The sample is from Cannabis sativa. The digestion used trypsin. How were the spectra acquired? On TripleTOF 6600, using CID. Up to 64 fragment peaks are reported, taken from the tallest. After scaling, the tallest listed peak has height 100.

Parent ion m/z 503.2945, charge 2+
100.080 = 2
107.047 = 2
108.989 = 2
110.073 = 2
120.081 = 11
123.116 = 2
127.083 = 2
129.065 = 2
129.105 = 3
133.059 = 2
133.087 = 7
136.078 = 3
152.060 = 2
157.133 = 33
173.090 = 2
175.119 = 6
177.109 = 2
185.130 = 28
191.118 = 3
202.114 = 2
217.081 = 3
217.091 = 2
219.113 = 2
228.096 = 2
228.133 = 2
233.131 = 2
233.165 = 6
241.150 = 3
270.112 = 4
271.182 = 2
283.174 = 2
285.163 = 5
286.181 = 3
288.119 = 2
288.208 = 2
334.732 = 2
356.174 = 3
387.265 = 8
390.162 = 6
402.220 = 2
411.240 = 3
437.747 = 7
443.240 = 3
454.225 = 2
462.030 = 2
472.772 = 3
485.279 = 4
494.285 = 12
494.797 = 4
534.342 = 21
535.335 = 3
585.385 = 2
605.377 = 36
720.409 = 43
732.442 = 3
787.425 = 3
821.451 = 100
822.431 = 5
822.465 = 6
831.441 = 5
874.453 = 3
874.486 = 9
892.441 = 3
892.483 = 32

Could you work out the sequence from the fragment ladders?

The precursor is at m/z 503.2945, its charge is 2+, and its neutral mass is 1004.574 Da.

y series, C-terminal residue first, counted from water plus a proton (19.018):
y1 175.119: +156.101 = R
y2 288.208: +113.089 = L/I
y3 387.265: +99.057 = V
y4 534.342: +147.077 = F
y5 605.377: +71.035 = A
y6 720.409: +115.032 = D
y7 821.451: +101.042 = T
y8 892.483: +71.032 = A
From the last y ion up to MH+: 113.10 = L/I

The b series goes from the N-terminus, and its starting value is a proton (1.007):
b2 185.130: +184.123 = a gap consistent with A + L/I
b3 286.181: +101.051 = T

The peptide comes out as LATDAFVLR, calculated mass 1004.565 Da. Telling L from I takes more than these masses.

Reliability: 0.99
Matched peaks: immonium F = 120.08, a2 = 157.13, y1 = 175.12, b2 = 185.13, int(AF-CO) = 191.12, int(TD) = 217.08, int(AF) = 219.11, int(ATD-H2O) = 270.11, y2-NH3 = 271.18, b3 = 286.18, int(ATD) = 288.12, y2 = 288.21, y3 = 387.27, y7-H2O^2+ = 402.22, y8-H2O^2+ = 437.75, b5-H2O = 454.23, precursor-H2O^2+ = 494.29, y4 = 534.34, y5 = 605.38, y6 = 720.41, y7 = 821.45, y8-H2O = 874.49, y8 = 892.48